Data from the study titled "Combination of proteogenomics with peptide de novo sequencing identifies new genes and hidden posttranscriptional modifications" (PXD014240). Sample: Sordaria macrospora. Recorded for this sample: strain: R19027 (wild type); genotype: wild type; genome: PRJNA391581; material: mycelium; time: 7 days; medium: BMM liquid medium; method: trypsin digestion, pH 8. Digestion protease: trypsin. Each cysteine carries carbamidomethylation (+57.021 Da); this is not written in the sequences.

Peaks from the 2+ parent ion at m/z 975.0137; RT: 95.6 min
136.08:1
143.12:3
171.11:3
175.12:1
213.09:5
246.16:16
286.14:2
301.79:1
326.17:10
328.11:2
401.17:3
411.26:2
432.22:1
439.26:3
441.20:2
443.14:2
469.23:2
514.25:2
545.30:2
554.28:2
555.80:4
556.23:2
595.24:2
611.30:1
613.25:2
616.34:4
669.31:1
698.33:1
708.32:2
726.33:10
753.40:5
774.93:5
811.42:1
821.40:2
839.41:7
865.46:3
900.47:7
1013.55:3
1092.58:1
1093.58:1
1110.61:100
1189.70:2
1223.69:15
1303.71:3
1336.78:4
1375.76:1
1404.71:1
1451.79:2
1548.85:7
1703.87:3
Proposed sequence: GLDDPDLLPIFHALADAR
How sure: 99%
PTMs: none | Chemical formula: C88H137N23O27 | Mass error: +3.8 ppm | Explained intensity: 90% | Backbone bonds with an ion: 15 of 17 | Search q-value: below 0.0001 | Protein: Amidohydrolase-related domain-containing protein (SMACR_02181, A0A8S8ZTF0) | Location: 177-194 | Organism: Sordaria macrospora | Neutral mass: 1948.013 Da
Peaks accounted for: 143.12 a2, 171.11 b2, 175.12 y1, 213.09 internal DP, 246.16 y2, 286.14 b3, 326.17 internal PDL, 328.11 internal DDP, 401.17 b4, 432.22 y4, 439.26 internal PDLL, 441.20 internal LDDP, 443.14 internal DDPD, 545.30 y5, 555.80 y10++, 595.24 b6-H2O, 613.25 b6, 616.34 y6, 708.32 b7-H2O, 726.33 b7, 753.40 y7, 774.93 y14++, 811.42 a8, 821.40 b8-H2O, 839.41 b8, 900.47 y8, 1013.55 y9, 1093.58 y10-NH3, 1110.61 y10, 1223.69 y11, 1336.78 y12, 1404.71 b13, 1451.79 y13, 1548.85 y14, 1703.87 b16